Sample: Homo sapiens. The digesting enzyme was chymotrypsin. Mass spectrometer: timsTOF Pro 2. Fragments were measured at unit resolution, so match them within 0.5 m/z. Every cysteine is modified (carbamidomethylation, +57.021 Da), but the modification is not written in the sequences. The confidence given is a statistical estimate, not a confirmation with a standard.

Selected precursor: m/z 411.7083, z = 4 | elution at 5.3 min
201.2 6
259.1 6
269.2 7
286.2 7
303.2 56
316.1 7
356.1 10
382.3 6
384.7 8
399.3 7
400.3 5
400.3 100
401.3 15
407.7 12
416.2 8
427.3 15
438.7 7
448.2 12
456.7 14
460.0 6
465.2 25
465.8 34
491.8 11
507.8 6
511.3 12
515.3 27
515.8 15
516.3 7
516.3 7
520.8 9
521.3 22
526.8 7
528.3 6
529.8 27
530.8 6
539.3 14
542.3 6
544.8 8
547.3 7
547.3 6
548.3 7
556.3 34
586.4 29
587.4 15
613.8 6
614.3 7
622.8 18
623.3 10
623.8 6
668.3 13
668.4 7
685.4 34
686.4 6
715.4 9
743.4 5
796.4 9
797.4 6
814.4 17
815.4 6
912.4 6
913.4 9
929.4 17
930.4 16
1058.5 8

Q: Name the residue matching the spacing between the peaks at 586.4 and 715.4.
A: Gap of 129.0 observed, consistent with residue mass 129.0 for glutamate (E).

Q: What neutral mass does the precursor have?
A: M = (m/z − 1.00728) × 4 = 1642.804 Da.

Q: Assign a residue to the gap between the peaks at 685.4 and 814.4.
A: The difference is 129.0, which corresponds to glutamate (E), residue mass 129.0.

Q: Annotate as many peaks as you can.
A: y2 (303.2), y3 (400.3), y4 (515.3), y5 (586.4), y6 (715.4), y9^2+ (544.8), b3 (356.1), b4 (427.3), b5 (556.3), b6 (685.4), b7 (814.4), b7^2+ (407.7), b8 (929.4), b8^2+ (465.2), b9 (1058.5), b9^2+ (529.8), b11^2+ (622.8), y2-NH3 (286.2), y3-H2O (382.3), b5-NH3 (539.3), b6-NH3 (668.3), b7-H2O (796.4), b8-NH3 (912.4), b9-H2O^2+ (520.8), b11-H2O^2+ (613.8), a5 (528.3), y3 M+1 (401.3), b6 M+1 (686.4), b7 M+1 (815.4)

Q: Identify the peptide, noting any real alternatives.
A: KRAAEEEDEADPKR (prob. 90%)

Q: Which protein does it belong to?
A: Parathymosin (PTMS, P20962), residues 80 to 93.

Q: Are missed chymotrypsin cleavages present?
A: No missed sites.